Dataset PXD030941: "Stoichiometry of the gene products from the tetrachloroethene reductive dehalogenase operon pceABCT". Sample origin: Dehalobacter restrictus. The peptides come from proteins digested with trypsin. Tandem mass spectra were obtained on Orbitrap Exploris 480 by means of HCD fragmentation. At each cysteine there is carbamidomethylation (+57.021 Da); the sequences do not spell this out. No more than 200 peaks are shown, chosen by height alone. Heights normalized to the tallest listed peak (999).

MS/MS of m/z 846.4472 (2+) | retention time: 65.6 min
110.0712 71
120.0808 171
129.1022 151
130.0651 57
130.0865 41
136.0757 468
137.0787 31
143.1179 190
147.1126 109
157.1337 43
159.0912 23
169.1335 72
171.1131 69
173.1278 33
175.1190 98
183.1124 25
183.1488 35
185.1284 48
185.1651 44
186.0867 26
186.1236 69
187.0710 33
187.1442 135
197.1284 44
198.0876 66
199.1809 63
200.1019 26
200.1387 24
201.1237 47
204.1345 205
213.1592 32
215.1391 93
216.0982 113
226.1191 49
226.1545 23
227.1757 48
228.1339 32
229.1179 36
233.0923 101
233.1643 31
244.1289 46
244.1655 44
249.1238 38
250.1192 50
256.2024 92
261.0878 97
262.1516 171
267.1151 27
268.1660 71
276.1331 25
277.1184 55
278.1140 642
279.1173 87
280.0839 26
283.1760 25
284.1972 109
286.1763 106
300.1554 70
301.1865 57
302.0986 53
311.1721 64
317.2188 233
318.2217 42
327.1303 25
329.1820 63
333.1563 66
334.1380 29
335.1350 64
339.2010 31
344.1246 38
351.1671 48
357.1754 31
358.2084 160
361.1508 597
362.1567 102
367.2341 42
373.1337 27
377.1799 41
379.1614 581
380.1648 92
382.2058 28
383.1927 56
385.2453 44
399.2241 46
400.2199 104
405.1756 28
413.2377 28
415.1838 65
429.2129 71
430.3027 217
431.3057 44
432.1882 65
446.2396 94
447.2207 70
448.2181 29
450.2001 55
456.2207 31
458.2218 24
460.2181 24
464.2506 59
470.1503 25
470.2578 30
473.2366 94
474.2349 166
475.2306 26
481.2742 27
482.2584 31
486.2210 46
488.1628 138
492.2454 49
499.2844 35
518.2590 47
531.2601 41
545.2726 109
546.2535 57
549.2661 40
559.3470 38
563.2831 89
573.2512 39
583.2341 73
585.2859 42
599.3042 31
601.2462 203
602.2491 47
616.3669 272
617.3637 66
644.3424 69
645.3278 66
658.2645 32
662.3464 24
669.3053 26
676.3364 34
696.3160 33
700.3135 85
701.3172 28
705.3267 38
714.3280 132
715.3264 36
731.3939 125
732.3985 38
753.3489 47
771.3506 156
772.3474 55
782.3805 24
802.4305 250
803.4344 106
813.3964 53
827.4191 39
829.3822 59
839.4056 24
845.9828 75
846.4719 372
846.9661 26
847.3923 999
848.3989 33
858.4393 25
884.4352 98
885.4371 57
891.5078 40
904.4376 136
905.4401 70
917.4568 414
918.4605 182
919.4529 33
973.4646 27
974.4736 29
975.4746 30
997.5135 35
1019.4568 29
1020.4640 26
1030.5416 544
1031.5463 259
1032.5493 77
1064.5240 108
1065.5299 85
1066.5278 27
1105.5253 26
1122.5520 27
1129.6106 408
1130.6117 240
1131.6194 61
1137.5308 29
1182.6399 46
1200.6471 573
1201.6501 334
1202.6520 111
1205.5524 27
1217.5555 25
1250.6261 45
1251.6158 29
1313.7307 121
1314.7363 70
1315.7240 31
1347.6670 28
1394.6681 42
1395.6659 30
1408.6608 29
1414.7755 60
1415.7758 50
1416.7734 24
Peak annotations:
y1-H2O 129.1022
y1-NH3 130.0865
imm Y 136.0757
imm Y isotope 137.0787
internal AV-CO 143.1179
y1 147.1126
internal IA-CO 157.1337
internal AV 171.1131
internal IA 185.1284
internal VI-CO 185.1651
y2-H2O 186.1236
internal DA 187.0710
internal TI-CO 187.1442
internal TI-H2O 197.1284
internal NT-H2O 198.0876
internal IL-CO 199.1809
internal ID-CO 201.1237
y2 204.1345
internal VI 213.1592
internal TI 215.1391
internal NT 216.0982
internal IL 227.1757
internal ID 229.1179
a2 250.1192
b2-NH3 261.0878
internal TIA-H2O 268.1660
b2 278.1140
b2 isotope 279.1173
internal IAV 284.1972
internal TIA 286.1763
internal IDA 300.1554
internal DAD 302.0986
internal NTI-H2O 311.1721
y3 317.2188
y3 isotope 318.2217
internal NTI 329.1820
a3 351.1671
b3-H2O 361.1508
b3-H2O isotope 362.1567
internal ADGE 373.1337
b3 379.1614
b3 isotope 380.1648
internal TIAV 385.2453
internal AVID 399.2241
internal NTIA 400.2199
internal GEIL 413.2377
internal IDAD 415.1838
y4 430.3027
y4 isotope 431.3057
a4 464.2506
b4-H2O 474.2349
b4 492.2454
b5-H2O 545.2726
b5-NH3 546.2535
y5 559.3470
b5 563.2831
y6 616.3669
b6-H2O 644.3424
b6-NH3 645.3278
b6 662.3464
y7 731.3939
y7 isotope 732.3985
y8 802.4305
y8 isotope 803.4344
y9 917.4568
y9 isotope 918.4605
y10 1030.5416
y10 isotope 1031.5463
y10 2nd isotope 1032.5493
y11 1129.6106
y11 isotope 1130.6117
y11 2nd isotope 1131.6194
y12-H2O 1182.6399
y12 1200.6471
y12 isotope 1201.6501
y12 2nd isotope 1202.6520
y13 1313.7307
y13 isotope 1314.7363
y14 1414.7755
y14 isotope 1415.7758
y14 2nd isotope 1416.7734
Ranked matches:
* YNTIAVIDADGEILGK (confidence 99%)
Modified residues: none | Formula: C75H122N18O26 | Cleavages seen: 14 of 15 | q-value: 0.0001 | Species: Dehalobacter restrictus | Order not shown by the fragments: Y1-N2